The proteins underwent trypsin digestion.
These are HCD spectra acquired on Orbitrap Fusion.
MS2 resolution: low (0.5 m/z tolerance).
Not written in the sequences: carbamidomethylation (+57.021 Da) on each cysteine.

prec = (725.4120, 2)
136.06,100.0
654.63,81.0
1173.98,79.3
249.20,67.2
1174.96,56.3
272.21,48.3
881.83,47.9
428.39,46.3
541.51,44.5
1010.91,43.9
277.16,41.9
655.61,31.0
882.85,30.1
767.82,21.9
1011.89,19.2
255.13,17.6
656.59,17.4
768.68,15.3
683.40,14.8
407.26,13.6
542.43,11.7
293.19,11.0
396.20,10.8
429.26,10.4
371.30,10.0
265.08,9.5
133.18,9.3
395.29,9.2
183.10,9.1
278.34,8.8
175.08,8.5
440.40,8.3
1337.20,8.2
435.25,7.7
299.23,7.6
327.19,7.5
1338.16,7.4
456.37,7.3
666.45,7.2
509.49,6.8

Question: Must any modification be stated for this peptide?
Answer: No, there is none to report.

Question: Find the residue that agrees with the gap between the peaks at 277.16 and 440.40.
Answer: A gap of 163.24 fits tyrosine (Y), residue mass 163.06.

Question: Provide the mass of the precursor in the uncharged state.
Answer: 1448.809 Da, the result of (m/z minus 1.00728) times 2.

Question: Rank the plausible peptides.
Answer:
1. IYYENILLGVPR, 0.99

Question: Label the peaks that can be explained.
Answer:
- 136.06: immonium Y
- 654.63: y6
- 1173.98: y10
- 249.20: a2
- 1174.96: y10 isotope
- 272.21: y2
- 881.83: y8
- 428.39: y4
- 541.51: y5
- 1010.91: y9
- 277.16: b2
- 655.61: y6 isotope
- 882.85: y8 isotope
- 767.82: y7
- 1011.89: y9 isotope
- 683.40: b5
- 542.43: y5 isotope
- 429.26: y4 isotope
- 371.30: y3
- 175.08: y1
- 440.40: b3
- 666.45: b5-17

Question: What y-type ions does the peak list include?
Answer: y1, y2, y3, y4, y5, y6, y7, y8, y9 and y10.